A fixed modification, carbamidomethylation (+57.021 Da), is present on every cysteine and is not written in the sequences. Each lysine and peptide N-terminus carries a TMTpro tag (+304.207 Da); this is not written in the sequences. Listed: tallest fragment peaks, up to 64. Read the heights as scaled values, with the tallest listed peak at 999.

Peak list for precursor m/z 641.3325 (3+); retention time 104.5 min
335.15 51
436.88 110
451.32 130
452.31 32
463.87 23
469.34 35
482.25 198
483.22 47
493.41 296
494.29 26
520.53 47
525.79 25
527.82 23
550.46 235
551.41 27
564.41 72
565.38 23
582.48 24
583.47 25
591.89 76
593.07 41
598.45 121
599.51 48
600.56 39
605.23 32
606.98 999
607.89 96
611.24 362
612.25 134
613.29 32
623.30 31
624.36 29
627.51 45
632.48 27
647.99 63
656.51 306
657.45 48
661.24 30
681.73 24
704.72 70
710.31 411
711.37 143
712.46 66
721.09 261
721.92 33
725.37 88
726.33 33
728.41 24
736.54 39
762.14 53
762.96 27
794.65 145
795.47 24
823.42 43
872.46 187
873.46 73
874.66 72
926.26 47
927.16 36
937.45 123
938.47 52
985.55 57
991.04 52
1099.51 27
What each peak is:
335.15 → y2 +CR
482.25 → y3 +F
611.24 → y4 +E
710.31 → y5 +V
823.42 → y6 +L
937.45 → y7 +N
469.34 → y7++
525.79 → y8++ +I
725.37 → b4
872.46 → b5 +F
436.88 → b5++
985.55 → b6 +I
493.41 → b6++
1099.51 → b7 +N
550.46 → b7++
606.98 → b8++ +L
656.51 → b9++ +V
721.09 → b10++ +E
794.65 → b11++ +F
483.22 → y3 M+1
612.25 → y4 M+1
711.37 → y5 M+1
726.33 → b4 M+1
873.46 → b5 M+1
938.47 → y7 M+1
Assignment: DFSAFINLVEFCR
Confidence in the match: firm, 99%
Other candidates: n/a
Calculated monoisotopic mass: 1920.9729 Da; Explained intensity: 71%; Cleavages seen: 8 of 12; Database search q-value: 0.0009; Protein match: DNA-dependent protein kinase catalytic subunit (PRKDC, P78527); Residues: 619-631; Species: Homo sapiens; Measured neutral mass: 1920.976 Da; Order not fixed by the main ion series: D1-A4, C12-R13

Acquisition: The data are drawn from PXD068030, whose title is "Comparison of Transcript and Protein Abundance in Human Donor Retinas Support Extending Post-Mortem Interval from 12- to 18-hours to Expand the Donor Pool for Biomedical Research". The sample under study is from Homo sapiens. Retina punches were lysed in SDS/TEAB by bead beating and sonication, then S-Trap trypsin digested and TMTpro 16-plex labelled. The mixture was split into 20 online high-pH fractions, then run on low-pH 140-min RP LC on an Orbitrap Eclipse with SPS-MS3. Experimental condition: material: retina (macular punch inferior to fovea); mixed in multiplex: post-mortem interval 12 h and 18 h, 7 donors; fraction: high pH fraction 33% acetonitrile. The digestion used trypsin. Run on Orbitrap Eclipse, fragmented with CID. Fragments were measured at unit resolution, so match them within 0.5 m/z.